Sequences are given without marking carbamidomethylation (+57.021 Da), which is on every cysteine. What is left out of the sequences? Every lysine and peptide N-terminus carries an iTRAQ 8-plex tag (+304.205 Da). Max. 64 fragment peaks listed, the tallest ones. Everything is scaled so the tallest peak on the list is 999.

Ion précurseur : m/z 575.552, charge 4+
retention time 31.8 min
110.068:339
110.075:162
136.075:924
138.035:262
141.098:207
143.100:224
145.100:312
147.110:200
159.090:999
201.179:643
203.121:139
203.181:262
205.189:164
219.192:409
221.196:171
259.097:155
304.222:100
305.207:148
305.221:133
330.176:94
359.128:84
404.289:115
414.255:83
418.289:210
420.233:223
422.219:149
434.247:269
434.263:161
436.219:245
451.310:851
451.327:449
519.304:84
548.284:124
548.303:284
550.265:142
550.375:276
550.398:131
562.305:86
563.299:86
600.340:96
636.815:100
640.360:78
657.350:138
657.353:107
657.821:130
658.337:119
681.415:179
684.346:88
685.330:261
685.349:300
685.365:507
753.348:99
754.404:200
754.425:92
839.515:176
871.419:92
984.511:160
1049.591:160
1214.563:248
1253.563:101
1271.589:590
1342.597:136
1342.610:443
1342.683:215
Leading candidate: ENHWLDDGAYLMVK 99%
Modifications: only the fixed ones; Formula: C90[13C]14H159N25[15N]2O29S; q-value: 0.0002; Residues whose order the peaks leave open: none
Ion assignments: 159.090 -> W immonium; 136.075 -> Y immonium; 451.310 -> y1; 1271.589 -> b8; 1342.610 -> b9; 110.068 -> H immonium; 685.349 -> b3; 548.303 -> b2; 550.375 -> y2; 1214.563 -> b7; 436.219 -> b4++; 681.415 -> y3; 434.263 -> b1; 984.511 -> b5; 305.207 -> whole tag; 550.265 -> b6++; 658.337 -> y9++; 657.353 -> a3; 1253.563 -> b8-H2O; 753.348 -> b10++; 871.419 -> b4

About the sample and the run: Biological source: Arachis hypogaea. Experimental condition: run type: fraction series; material: shell; extract: high-pH reversed-phase peptide fraction; itraq channels: mixed treatment conditions. Proteolysis: trypsin. The peptides were measured on TripleTOF 5600.